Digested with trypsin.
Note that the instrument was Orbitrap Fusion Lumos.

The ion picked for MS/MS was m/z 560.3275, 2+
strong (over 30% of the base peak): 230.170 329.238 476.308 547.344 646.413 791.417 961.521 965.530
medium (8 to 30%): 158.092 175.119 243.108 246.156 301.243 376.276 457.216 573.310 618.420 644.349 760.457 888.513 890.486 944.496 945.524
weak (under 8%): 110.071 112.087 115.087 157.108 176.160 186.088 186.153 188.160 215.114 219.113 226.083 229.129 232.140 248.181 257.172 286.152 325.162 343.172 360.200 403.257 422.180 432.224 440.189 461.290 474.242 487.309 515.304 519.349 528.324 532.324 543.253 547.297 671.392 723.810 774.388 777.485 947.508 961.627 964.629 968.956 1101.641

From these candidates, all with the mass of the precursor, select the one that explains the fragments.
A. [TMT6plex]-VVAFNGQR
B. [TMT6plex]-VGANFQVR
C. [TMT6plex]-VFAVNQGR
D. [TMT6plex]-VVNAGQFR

[TMT6plex]-VFAVNQGR, option C. Matches (b and y ions) = 8 for A, 4 for B, 13 for C and 4 for D.

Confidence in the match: firm, 99%
Marked peaks: tag ion = 230.17; y7 = 791.42; b3 = 547.34; b4 = 646.41; b1 = 329.24; b2 = 476.31; y1 = 175.12; b5 = 760.46; a1 = 301.24; y6 = 644.35; y1-NH3 = 158.09; y4-NH3 = 457.22; a4 = 618.42; y5 = 573.31; NQ internal = 243.11; b6 = 888.51; y4 = 474.24; y3-NH3 = 343.17; y2 = 232.14; y7-NH3 = 774.39; a3 = 519.35; immonium R-NH3 = 112.09; y2-NH3 = 215.11; FAVN internal = 432.22; FA internal = 219.11; QG internal = 186.09; y3 = 360.20; y1-H2O = 157.11